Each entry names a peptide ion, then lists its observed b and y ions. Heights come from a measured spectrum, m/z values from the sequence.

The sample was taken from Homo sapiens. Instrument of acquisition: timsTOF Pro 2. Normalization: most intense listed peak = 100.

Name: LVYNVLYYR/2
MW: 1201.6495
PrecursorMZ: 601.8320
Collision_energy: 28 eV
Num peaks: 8
501.246 37 y3
589.334 28 b5
614.330 41 y4
702.419 47 b6
713.398 100 y5
827.441 70 y6
990.504 83 y7
1089.573 44 y8

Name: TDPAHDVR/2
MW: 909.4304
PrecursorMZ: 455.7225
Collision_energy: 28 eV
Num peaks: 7
217.082 65 b2
274.187 100 y2
389.214 69 y3
526.273 71 y4
597.310 79 y5
694.363 61 y6
809.390 93 y7

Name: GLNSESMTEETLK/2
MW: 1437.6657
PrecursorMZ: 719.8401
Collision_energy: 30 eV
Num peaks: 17
285.156 100 b3
361.245 60 y3
372.188 92 b4
490.287 76 y4
501.230 62 b5
588.262 99 b6
619.330 55 y5
720.377 21 y6
820.351 87 b8
851.418 51 y7
938.450 86 y8
1067.493 74 y9
1078.436 69 b10
1154.525 13 y10
1179.483 44 b11
1268.568 57 y11
1292.568 66 b12

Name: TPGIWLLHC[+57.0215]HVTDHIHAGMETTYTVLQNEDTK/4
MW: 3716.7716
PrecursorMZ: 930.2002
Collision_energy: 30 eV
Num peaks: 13
363.187 75 y3
492.230 100 y4
524.269 58 y9++
606.273 71 y5
734.332 69 y6
847.416 76 y7
890.951 78 b15++
946.484 69 y8
1202.558 85 y21++
1204.075 82 b21++
1311.643 96 y11
1336.131 71 b23++
1530.752 43 b13

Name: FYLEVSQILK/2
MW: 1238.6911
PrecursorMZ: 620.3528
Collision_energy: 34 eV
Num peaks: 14
260.197 48 y2
311.139 69 b2
373.281 83 y3
424.223 38 b3
501.340 54 y4
553.266 35 b4
588.372 39 y5
652.334 41 b5
687.440 49 y6
816.483 100 y7
929.567 49 y8
980.509 12 b8
1092.630 40 y9
1093.593 45 b9

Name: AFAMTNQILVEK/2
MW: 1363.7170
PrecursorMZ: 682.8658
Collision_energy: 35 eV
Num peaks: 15
219.113 100 b2
276.155 47 y2
290.150 52 b3
375.224 27 y3
421.190 21 b4
488.308 89 y4
601.392 31 y5
729.451 29 y6
764.340 36 b7
843.493 33 y7
877.424 8 b8
944.541 58 y8
990.508 32 b9
1075.582 24 y9
1146.619 25 y10

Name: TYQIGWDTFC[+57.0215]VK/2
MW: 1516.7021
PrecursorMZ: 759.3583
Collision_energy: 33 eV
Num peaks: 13
393.177 53 b3
406.212 17 y3
506.261 37 b4
553.280 29 y4
563.282 12 b5
654.328 30 y5
749.362 31 b6
769.355 100 y6
955.434 38 y7
1012.456 53 y8
1125.540 14 y9
1253.598 32 y10
1416.662 20 y11

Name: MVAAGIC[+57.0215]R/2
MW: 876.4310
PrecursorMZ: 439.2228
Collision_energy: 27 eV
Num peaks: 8
231.116 14 b2
302.153 19 b3
335.150 26 y2
448.234 23 y3
505.255 41 y4
576.292 66 y5
647.329 100 y6
746.398 28 y7

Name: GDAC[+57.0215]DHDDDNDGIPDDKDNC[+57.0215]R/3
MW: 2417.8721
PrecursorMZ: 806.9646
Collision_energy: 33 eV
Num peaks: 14
510.214 86 y8++
595.267 85 y10++
644.194 100 b12++
656.209 57 b6
700.736 55 b13++
806.776 40 b15++
807.341 56 y6
922.368 77 y7
1001.290 55 b9
1008.385 84 y17++
1019.421 59 y8
1230.360 51 b11
1287.381 36 b12
1400.466 75 b13

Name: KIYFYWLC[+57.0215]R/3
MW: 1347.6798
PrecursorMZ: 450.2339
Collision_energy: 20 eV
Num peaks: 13
317.660 39 y4++
335.150 35 y2
399.192 45 y5++
405.250 41 b3
448.234 94 y3
451.234 61 b6++
507.776 28 b7++
552.318 85 b4
554.258 34 y7++
634.313 100 y4
715.381 85 b5
797.376 8 y5
901.461 36 b6

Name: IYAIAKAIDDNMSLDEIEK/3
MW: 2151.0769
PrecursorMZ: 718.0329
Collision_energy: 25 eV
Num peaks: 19
277.155 54 b2
348.192 73 b3
422.768 70 b8++
461.276 49 b4
532.313 73 b5
539.758 15 y9++
594.817 100 b11++
633.309 45 y5
731.445 40 b7
746.393 71 y6
810.893 37 y14++
833.425 52 y7
846.411 68 y15++
902.953 48 y16++
938.472 81 y17++
938.972 65 b17++
964.466 75 y8
1020.004 38 y18++
1188.626 61 b11